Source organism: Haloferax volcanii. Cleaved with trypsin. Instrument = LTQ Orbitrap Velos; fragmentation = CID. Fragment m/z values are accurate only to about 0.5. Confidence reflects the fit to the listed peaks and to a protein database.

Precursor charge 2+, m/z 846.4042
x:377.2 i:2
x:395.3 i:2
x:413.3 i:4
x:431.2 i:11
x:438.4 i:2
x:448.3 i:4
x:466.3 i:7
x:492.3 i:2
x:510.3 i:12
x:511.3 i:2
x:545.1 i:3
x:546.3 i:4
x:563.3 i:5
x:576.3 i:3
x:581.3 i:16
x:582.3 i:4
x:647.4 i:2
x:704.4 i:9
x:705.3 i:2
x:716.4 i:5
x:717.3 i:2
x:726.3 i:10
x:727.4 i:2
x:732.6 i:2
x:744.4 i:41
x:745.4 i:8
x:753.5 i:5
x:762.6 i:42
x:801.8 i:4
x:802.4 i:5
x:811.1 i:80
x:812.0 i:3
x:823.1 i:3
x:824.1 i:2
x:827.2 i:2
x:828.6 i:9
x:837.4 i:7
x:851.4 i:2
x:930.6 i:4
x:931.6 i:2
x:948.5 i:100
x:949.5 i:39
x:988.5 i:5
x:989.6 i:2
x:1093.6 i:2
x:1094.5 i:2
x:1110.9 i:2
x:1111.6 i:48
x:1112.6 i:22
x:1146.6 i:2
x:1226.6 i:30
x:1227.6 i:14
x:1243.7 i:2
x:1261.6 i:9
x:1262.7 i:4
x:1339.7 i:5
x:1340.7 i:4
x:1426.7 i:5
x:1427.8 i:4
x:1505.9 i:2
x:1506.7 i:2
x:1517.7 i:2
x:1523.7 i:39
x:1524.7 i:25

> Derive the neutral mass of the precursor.
The m/z less the proton mass (1.00728), all multiplied by 2, is 1690.794 Da.

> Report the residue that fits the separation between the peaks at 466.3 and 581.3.
Gap of 115.0 observed, consistent with residue mass 115.0 for aspartate (D).

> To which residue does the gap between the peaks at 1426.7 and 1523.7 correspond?
The spacing of 97.0 matches proline (P), whose residue mass is 97.1.

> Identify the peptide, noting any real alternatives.
APPSLDYPFGTDGQAR
Estimated confidence: firm
Alternative assignments: -

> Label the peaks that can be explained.
413.3 y4-H2O; 431.2 y4; 438.4 a5; 448.3 b5-H2O; 466.3 b5; 546.3 y5; 563.3 b6-H2O; 581.3 b6; 582.3 b6 isotope; 647.4 y6; 704.4 y7; 705.3 y7 isotope; 716.4 a7; 726.3 b7-H2O; 744.4 b7; 745.4 b7 isotope; 762.6 y14^2+; 811.1 y15^2+; 851.4 y8; 930.6 y9-H2O; 931.6 y9-H2O isotope; 948.5 y9; 949.5 y9 isotope; 988.5 b9; 989.6 b9 isotope; 1093.6 y10-H2O; 1111.6 y10; 1112.6 y10 isotope; 1146.6 b11; 1226.6 y11; 1227.6 y11 isotope; 1243.7 b12-H2O; 1261.6 b12; 1262.7 b12 isotope; 1339.7 y12; 1340.7 y12 isotope; 1426.7 y13; 1427.8 y13 isotope; 1505.9 y14-H2O; 1517.7 b15; 1523.7 y14; 1524.7 y14 isotope

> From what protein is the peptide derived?
ABC transporter permease (JK351_11670, A0A8T5CD06), residues 77 to 92; number of other genes with the same peptide: 1.

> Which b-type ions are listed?
b5, b6, b7, b9, b11, b12 and b15.

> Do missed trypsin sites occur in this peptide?
No missed sites.

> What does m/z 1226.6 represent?
Identity of m/z 1226.6: y11 - the last 11 residues (DYPFGTDGQAR), charge 1+.